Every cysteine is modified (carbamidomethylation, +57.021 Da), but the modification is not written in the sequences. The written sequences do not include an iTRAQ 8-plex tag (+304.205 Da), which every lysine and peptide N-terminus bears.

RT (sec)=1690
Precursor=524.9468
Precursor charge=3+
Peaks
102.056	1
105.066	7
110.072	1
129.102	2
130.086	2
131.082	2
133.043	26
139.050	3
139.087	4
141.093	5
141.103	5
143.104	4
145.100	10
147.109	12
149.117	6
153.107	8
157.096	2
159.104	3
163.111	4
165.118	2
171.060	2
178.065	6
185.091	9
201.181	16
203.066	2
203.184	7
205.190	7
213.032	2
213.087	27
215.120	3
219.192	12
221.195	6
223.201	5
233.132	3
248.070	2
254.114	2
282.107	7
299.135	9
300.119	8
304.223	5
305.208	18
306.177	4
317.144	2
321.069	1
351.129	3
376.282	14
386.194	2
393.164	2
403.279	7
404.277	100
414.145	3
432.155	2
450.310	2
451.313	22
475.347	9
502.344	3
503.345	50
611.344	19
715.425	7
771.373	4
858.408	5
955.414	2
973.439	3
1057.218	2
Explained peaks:
  133.043 C(cam) immonium
  185.091 internal PD-CO
  203.066 internal DS
  213.087 internal PD
  248.070 internal SC
  282.107 internal PDS-H2O
  300.119 internal PDS
  305.208 cleaved tag
  306.177 y2^2
  321.069 internal CC
  376.282 a1
  386.194 y3^2
  404.277 b1
  451.313 y1
  475.347 a2
  503.345 b2
  611.344 y2
  715.425 b4
  771.373 y3
  858.408 y4
  955.414 y5-H2O
  973.439 y5
Likeliest peptide: VVPDSCCK (99%)
Mods: only the fixed ones | Formula: C52[13C]14H113N17[15N]2O20S2 | Explained intensity: 64% | Bond coverage: 7 of 7 | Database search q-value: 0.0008 | Order not shown by the fragments: none

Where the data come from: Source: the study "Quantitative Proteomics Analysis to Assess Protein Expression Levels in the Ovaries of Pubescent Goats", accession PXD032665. Organism: Capra hircus. The sample: strain: Anhui white goat; material: ovary; itraq mix: prepubertal and pubertal ovaries. Proteolytic enzyme: trypsin. The mass spectrometer was Q Exactive HF.